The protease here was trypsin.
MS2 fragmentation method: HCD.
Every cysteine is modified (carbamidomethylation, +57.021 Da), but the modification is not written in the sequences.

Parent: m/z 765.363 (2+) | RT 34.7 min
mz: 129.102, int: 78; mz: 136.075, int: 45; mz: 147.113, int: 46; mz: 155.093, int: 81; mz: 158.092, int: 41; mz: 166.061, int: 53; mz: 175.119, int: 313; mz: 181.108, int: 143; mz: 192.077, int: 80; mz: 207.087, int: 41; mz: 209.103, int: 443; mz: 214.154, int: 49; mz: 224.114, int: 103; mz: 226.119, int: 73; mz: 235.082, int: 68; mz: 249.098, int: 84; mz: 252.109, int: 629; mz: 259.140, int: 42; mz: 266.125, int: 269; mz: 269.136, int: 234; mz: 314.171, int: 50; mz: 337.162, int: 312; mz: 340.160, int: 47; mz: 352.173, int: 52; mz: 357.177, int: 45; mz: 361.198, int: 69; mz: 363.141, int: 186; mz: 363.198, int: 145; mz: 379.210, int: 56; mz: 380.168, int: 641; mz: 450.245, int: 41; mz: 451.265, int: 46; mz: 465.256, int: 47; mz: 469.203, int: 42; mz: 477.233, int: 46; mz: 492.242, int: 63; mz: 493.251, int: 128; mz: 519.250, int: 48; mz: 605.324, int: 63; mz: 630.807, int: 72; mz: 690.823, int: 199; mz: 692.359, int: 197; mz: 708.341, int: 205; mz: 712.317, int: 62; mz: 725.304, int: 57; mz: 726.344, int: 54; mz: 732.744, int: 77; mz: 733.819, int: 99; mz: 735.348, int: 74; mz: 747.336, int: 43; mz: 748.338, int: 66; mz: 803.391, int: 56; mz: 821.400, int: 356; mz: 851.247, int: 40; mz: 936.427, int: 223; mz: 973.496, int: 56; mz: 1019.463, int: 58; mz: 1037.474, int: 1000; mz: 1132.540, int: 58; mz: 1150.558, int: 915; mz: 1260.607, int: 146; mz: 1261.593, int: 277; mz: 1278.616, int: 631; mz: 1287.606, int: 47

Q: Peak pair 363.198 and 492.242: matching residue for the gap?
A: The spacing of 129.044 matches glutamate (E), whose residue mass is 129.043.

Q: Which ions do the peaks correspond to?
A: y1 175.119, y3 363.198, y4 492.242, y5 605.324, y6 692.359, y7 821.400, y8 936.427, y9 1037.474, y10 1150.558, y11 1278.616, y12++ 708.341, b2 252.109, b3 380.168, b4 493.251, y1-NH3 158.092, y2-NH3 259.140, y7-H2O 803.391, y9-H2O 1019.463, y10-H2O 1132.540, y11-H2O 1260.607, y11-NH3 1261.593, y11-H2O++ 630.807, b3-NH3 363.141, a2 224.114, a3 352.173, a4 465.256, int HQ 266.125, int HQI 379.210

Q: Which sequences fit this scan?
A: [Carbamyl]-AHQITDESLESTR (prob. 0.99)

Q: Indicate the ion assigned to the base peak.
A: The peak at m/z 1037.474 is the ion y9, which here means the last 9 residues (TDESLESTR), charge 1+.

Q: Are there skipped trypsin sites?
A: Missed sites: 0.